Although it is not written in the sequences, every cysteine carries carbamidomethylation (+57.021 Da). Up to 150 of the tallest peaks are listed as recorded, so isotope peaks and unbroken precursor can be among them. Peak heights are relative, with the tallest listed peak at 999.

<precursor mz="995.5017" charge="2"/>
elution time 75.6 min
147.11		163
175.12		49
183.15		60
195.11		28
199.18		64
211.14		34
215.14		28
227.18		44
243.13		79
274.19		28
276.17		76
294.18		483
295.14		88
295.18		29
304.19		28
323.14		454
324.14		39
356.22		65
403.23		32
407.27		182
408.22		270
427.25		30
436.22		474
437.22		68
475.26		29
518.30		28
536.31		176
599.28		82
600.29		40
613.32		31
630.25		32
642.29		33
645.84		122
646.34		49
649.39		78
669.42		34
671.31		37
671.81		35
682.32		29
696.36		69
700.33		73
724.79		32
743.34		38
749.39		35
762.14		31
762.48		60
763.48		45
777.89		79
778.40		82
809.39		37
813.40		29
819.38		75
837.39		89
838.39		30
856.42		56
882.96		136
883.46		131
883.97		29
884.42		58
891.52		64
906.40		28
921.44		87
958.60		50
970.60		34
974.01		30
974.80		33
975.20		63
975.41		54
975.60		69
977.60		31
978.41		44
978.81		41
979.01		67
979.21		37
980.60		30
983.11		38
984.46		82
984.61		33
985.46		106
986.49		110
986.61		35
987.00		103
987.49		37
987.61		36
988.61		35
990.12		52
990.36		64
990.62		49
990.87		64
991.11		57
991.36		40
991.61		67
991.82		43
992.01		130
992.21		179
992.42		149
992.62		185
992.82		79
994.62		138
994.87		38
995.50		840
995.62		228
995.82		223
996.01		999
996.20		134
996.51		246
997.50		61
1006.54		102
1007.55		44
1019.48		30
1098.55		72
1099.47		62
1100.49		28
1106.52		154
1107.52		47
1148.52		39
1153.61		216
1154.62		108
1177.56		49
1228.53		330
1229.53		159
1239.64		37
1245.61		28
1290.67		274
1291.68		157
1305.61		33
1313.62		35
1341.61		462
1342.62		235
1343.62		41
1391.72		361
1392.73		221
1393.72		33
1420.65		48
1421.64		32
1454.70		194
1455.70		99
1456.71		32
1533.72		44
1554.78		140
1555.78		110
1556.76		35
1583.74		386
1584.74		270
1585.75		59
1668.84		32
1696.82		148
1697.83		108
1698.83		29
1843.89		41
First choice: [-17.0265]-QNPLYTHFDEIIEIFK
Reliability: 0.99
Modifications: cyclisation to pyroglutamate on the N-terminus
Molecular formula: C95H136N20O27
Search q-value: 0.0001
Order not fixed by the main ion series: Q1-N2
Assignments: 147.11 (y1+), 183.15 (internal PL-CO), 199.18 (internal II-CO), 211.14 (internal PL), 215.14 (internal EI-CO), 227.18 (internal II), 243.13 (internal EI), 276.17 (y2-H2O+), 294.18 (y2+), 295.14 (a3+), 295.18 (y2+ 13C), 323.14 (b3+), 324.14 (b3+ 13C), 356.22 (internal EII), 407.27 (y3+), 408.22 (a4+), 436.22 (b4+), 437.22 (b4+ 13C), 475.26 (internal PLYT), 518.30 (y4-H2O+), 536.31 (y4+), 599.28 (b5+), 600.29 (b5+ 13C), 645.84 (y10++), 646.34 (y10++ 13C), 649.39 (y5+), 671.31 (b11++), 671.81 (b11++ 13C), 682.32 (b6-H2O+), 696.36 (y11++), 700.33 (b6+), 762.48 (y6+), 777.89 (y12++), 778.40 (y12++ 13C), 809.39 (a7+), 819.38 (b7-H2O+), 837.39 (b7+), 838.39 (b7+ 13C), 882.96 (y14++), 883.46 (y14++ 13C), 883.97 (y14++ 13C2), 891.52 (y7+), 984.46 (b8+), 995.50 (p++), 996.01 (p++ 13C), 996.51 (p++ 13C2), 1006.54 (y8+), 1007.55 (y8+ 13C), 1153.61 (y9+), 1154.62 (y9+ 13C), 1228.53 (b10+), 1229.53 (b10+ 13C), 1290.67 (y10+), 1291.68 (y10+ 13C), 1313.62 (a11+), 1341.61 (b11+), 1342.62 (b11+ 13C), 1343.62 (b11+ 13C2), 1391.72 (y11+), 1392.73 (y11+ 13C), 1393.72 (y11+ 13C2), 1454.70 (b12+), 1455.70 (b12+ 13C), 1456.71 (b12+ 13C2), 1554.78 (y12+), 1555.78 (y12+ 13C), 1583.74 (b13+), 1584.74 (b13+ 13C), 1585.75 (b13+ 13C2), 1696.82 (b14+), 1697.83 (b14+ 13C), 1698.83 (b14+ 13C2), 1843.89 (b15+)

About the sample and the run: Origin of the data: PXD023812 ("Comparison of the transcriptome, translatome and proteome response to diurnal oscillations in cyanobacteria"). This sample is of Synechocystis sp. PCC 6803 substr. GT-I origin. Sample conditions: strain: PCC 6803 substrain GT-I; material: cells; medium: BG-11; setting: turbidostat photobioreactor, artificial day-night light regime, 7% CO2. The proteins had been digested by trypsin. For these measurements the instrument was Q Exactive HF and fragmentation was done by HCD.